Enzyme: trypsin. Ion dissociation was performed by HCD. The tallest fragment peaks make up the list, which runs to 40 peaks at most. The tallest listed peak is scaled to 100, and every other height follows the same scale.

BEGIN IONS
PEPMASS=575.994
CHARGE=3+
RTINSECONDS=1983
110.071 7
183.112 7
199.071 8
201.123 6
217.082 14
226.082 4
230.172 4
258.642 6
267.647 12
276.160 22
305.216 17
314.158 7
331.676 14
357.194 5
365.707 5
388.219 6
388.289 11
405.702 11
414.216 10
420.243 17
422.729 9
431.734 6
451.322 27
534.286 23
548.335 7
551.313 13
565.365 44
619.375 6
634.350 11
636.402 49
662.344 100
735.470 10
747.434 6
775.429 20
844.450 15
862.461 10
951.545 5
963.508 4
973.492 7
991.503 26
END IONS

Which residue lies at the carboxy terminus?
The residue is lysine (K).

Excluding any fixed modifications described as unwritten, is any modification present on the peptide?
Yes, record a TMTpro tag on the N-terminus and a TMTpro tag on K10.

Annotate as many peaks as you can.
183.112 is int LS-H2O, 199.071 is int SE-H2O, 201.123 is int LS, 217.082 is int SE, 305.216 is tag ion, 420.243 is b1, 451.322 is y1, 534.286 is b2, 548.335 is y2-NH3, 565.365 is y2, 619.375 is y3-NH3, 634.350 is a3, 636.402 is y3, 662.344 is b3, 735.470 is y4, 747.434 is a4, 775.429 is b4, 844.450 is b5-H2O, 862.461 is b5, 951.545 is y6, 963.508 is a6, 973.492 is b6-H2O, 991.503 is b6

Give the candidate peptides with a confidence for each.
[+304.2071]-DNQLSEVANK[+304.2071] (prob. 99%)